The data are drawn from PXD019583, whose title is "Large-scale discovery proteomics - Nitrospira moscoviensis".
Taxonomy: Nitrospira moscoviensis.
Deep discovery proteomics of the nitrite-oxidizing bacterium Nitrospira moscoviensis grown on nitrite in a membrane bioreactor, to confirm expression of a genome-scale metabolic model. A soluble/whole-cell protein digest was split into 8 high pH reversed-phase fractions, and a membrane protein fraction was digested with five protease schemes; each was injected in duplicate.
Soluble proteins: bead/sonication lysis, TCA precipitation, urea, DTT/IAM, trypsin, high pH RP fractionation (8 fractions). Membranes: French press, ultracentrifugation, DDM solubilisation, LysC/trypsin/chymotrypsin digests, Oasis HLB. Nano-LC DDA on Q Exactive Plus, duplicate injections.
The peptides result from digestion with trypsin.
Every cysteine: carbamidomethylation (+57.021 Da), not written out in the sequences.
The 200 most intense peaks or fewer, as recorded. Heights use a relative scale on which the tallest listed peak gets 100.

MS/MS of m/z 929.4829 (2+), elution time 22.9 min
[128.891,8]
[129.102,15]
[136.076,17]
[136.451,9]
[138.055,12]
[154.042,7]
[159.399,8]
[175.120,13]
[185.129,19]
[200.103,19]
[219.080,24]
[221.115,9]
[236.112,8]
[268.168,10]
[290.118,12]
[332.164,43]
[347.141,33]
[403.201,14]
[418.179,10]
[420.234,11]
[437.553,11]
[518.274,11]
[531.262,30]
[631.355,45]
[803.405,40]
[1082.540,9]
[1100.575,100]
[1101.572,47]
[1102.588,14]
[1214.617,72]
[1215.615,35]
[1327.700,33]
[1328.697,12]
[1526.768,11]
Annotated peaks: [(175.120, "y1"), (518.274, "y5"), (631.355, "y6"), (803.405, "y8"), (1100.575, "y11"), (1214.617, "y12"), (1327.700, "y13"), (185.129, "b2"), (332.164, "b3"), (403.201, "b4"), (531.262, "b5"), (268.168, "b3-CH4SO"), (200.103, "int(AQ)"), (219.080, "int(AM[Oxidation])"), (290.118, "int(AM[Oxidation]A)"), (347.141, "int(M[Oxidation]AQ)"), (418.179, "int(AM[Oxidation]AQ)"), (1101.572, "y11 isotope"), (1215.615, "y12 isotope"), (1328.697, "y13 isotope")]
Sequence: IAM[Oxidation]AQINPTVGDIAGNTR (99%)
Modifications: oxidation on M3 | Chemical formula: C77H132N24O27S | Explained intensity: 81% | Bond coverage: 10 of 17 | Source protein: Glutamine-dependent NAD(+) synthetase (nadE, A0A0K2G9R3) | Protein positions: 6-23